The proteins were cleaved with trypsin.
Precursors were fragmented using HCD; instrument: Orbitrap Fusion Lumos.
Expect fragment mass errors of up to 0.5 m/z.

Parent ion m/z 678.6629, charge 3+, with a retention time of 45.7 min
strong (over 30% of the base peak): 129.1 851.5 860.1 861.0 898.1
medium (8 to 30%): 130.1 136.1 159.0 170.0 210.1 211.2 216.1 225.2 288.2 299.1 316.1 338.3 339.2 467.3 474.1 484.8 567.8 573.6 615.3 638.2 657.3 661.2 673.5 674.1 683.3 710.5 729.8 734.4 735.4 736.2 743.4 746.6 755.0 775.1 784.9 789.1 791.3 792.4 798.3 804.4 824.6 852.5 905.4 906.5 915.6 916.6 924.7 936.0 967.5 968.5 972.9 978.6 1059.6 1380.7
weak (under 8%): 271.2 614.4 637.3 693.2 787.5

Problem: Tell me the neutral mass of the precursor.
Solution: A neutral mass of 2032.967 Da follows from (m/z − 1.00728) × 3.

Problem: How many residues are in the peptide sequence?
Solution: It contains 17 residues.

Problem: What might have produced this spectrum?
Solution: WEPLKSMEQNGPGLEYR (very strong, 99%)

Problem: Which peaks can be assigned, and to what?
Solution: immonium Y 136.1, immonium W 159.0, a2 288.2, b2 316.1, y2 338.3, y3 467.3, y6 734.4, y6 isotope 735.4, y13++ 755.0, b14++ 784.9, y7 791.3, y7 isotope 792.4, y15++ 860.1, y8 905.4, y16-H2O++ 915.6, y16++ 924.7, y12 1380.7

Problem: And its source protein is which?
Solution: Neural cell adhesion molecule L1-like protein (CHL1, O00533), residues 732 to 748.

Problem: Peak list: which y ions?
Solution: y2, y3, y6, y7, y8, y12, y13, y15 and y16.